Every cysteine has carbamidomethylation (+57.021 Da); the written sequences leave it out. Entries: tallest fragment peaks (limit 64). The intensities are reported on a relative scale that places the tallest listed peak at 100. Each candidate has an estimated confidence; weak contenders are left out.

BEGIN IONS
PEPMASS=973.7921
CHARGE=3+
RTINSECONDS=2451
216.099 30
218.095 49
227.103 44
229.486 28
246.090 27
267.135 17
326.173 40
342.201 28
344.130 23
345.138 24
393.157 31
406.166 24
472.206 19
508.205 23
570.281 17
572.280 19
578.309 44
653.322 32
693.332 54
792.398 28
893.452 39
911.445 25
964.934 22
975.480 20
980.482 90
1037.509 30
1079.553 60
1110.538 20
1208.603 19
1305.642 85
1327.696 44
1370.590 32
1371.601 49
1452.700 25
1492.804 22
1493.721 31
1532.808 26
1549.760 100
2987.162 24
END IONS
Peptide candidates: {"NMFEESFEDKIPFPEVSTVDAFQGR": 0.99}
PTMs: none
Chemical formula: C131H191N31O43S
Calculated mass: 2918.3433 Da
Mass error: +3.8 ppm
Ion assignments: y5 578.309 | y6 693.332 | y7 792.398 | y8 893.452 | y9 980.482 | y10 1079.553 | y11 1208.603 | y12 1305.642 | y12^2 653.322 | y13 1452.700 | y14 1549.760 | b2 246.090 | b3 393.157 | b11 1370.590 | a2 218.095 | internal-PE 227.103 | internal-PEV 326.173 | b11 M+1 1371.601

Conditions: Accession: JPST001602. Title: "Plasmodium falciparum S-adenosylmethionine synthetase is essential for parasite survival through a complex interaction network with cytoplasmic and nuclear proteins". Recorded for this sample: organism: Plasmodium falciparum; strain: NF54; extract: streptavidin pull-down of biotinylated proteins; method: nanoLC-MS/MS Orbitrap Exploris 480 DDA positive mode. The peptides come from proteins digested with trypsin. Peptides were fragmented with HCD.